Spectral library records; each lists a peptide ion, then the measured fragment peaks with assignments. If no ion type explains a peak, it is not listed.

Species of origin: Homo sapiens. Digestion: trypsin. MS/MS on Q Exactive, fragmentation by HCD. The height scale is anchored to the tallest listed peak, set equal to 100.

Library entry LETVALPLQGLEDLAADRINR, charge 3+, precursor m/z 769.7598
* 102.055: 5 imm(E)
* 173.128: 7 internal-TV-28
* 175.119: 3 y1
* 201.123: 7 internal-TV
* 215.139: 10 a2
* 229.118: 4 internal-DL
* 243.134: 13 b2
* 272.160: 7 internal-TVA
* 326.171: 11 b3-18
* 339.203: 2 internal-PLQ
* 344.181: 7 b3
* 401.202: 3 internal-ETVA
* 425.238: 4 b4-18
* 464.770: 3 y8(2+)
* 496.275: 5 b5-18
* 514.286: 2 b5
* 558.347: 5 y4
* 671.854: 5 y12(2+)
* 735.885: 4 y13(2+)
* 792.426: 3 y14(2+)
* 831.948: 3 y15-18(2+)
* 832.442: 7 y15-17(2+)
* 840.953: 100 y15(2+)
* 897.495: 23 y16(2+)
* 928.532: 6 y8
* 933.013: 40 y17(2+)
* 982.547: 12 y18(2+)
* 1033.071: 21 y19(2+)
* 1097.588: 2 y20(2+)
Probability: 0.99

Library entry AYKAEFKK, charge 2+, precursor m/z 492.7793
* 101.108: 3 imm(K)
* 120.081: 3 imm(F)
* 129.102: 100 y1-18
* 130.086: 16 y1-17
* 136.075: 39 imm(Y)
* 147.112: 19 y1
* 200.139: 2 internal-KA
* 201.086: 4 internal-AE
* 207.113: 45 a2
* 235.107: 5 b2
* 257.197: 2 y2-18
* 275.207: 7 y2
* 276.170: 14 internal-FK
* 292.165: 6 internal-YK
* 329.181: 3 internal-KAE
* 348.155: 3 internal-AEF
* 363.202: 3 b3
* 366.723: 3 y6-18(2+)
* 367.215: 5 y6-17(2+)
* 375.728: 11 y6(2+)
* 405.214: 2 internal-EFK
* 416.228: 3 b4-18
* 422.275: 10 y3
* 434.238: 6 b4
* 448.254: 3 y7-18(2+)
* 457.261: 8 y7(2+)
* 476.249: 6 internal-KAEF
* 533.309: 2 y4-18
* 551.318: 7 y4
* 563.281: 6 b5
* 604.344: 15 y5-18
* 622.354: 43 y5
* 682.352: 1 a6
* 710.351: 5 b6
* 732.435: 3 y6-18
* 750.449: 37 y6
* 838.448: 2 b7
* 913.511: 3 y7
Probability: 0.99

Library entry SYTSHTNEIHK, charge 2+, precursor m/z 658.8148
* 110.071: 100 imm(H)
* 129.102: 29 y1-18
* 130.086: 16 y1-17
* 136.075: 7 imm(Y)
* 147.113: 29 y1
* 223.107: 85 a2
* 225.098: 8 internal-SH
* 251.102: 35 b2
* 251.150: 8 internal-IH
* 266.161: 25 y2-18
* 284.171: 44 y2
* 326.146: 5 internal-TSH
* 334.139: 9 b3-18
* 352.150: 9 b3
* 397.255: 11 y3
* 430.721: 12 y7-18(2+)
* 439.727: 22 y7(2+)
* 474.238: 8 y8-18(2+)
* 483.242: 13 y8(2+)
* 524.761: 14 y9-18(2+)
* 533.766: 27 y9(2+)
* 548.245: 11 a5
* 558.230: 7 b5-18
* 576.240: 8 b5
* 585.761: 11 b10(2+)
* 615.295: 7 y10(2+)
* 640.337: 12 y5
* 649.807: 26 precursor-18(2+)
* 677.288: 8 b6
* 723.376: 6 y6-18
* 741.387: 34 y6
* 860.435: 6 y7-18
* 878.446: 27 y7
* 902.358: 10 b8-18
* 920.369: 46 b8
* 947.468: 7 y8-18
* 965.477: 29 y8
* 1005.459: 7 a9
* 1015.446: 14 b9-18
* 1033.456: 44 b9
* 1048.514: 7 y9-18
* 1066.525: 31 y9
* 1170.515: 9 b10
Probability: 0.99

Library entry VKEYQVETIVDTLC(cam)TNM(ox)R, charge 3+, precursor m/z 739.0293
* 101.071: 7 imm(Q)
* 102.055: 9 imm(E)
* 133.043: 6 imm(C(cam))
* 136.076: 20 imm(Y)
* 175.119: 12 y1
* 185.165: 13 internal-IV-28
* 187.144: 17 internal-TI-28
* 201.123: 6 internal-VE-28
* 213.160: 9 internal-IV
* 215.103: 6 internal-VD
* 215.139: 11 internal-TI
* 217.082: 9 internal-DT
* 228.171: 8 b2
* 229.118: 7 internal-VE
* 298.139: 8 internal-VDT-18
* 316.150: 7 internal-VDT
* 349.141: 10 y5(2+)
* 357.213: 6 b3
* 405.683: 6 y6(2+)
* 421.173: 6 internal-EYQ
* 436.196: 12 y3
* 473.246: 20 y4-64
* 480.244: 10 b8-18(2+)
* 489.250: 7 b8(2+)
* 537.244: 39 y4
* 633.276: 75 y5-64
* 648.334: 15 b5
* 697.274: 100 y5
* 703.367: 5 b12(2+)
* 746.360: 23 y6-64
* 810.357: 27 y6
* 847.408: 27 y7-64
* 876.444: 16 b7
* 911.405: 28 y7
* 959.481: 30 b8-18
* 962.432: 50 y8-64
* 977.491: 36 b8
* 1008.419: 11 y8-18
* 1026.431: 53 y8
* 1061.501: 19 y9-64
* 1072.568: 14 b9-18
* 1090.576: 39 b9
* 1107.487: 8 y9-18
* 1125.500: 24 y9
* 1189.645: 9 b10
* 1304.675: 6 b11
* 1387.710: 7 b12-18
Probability: 0.98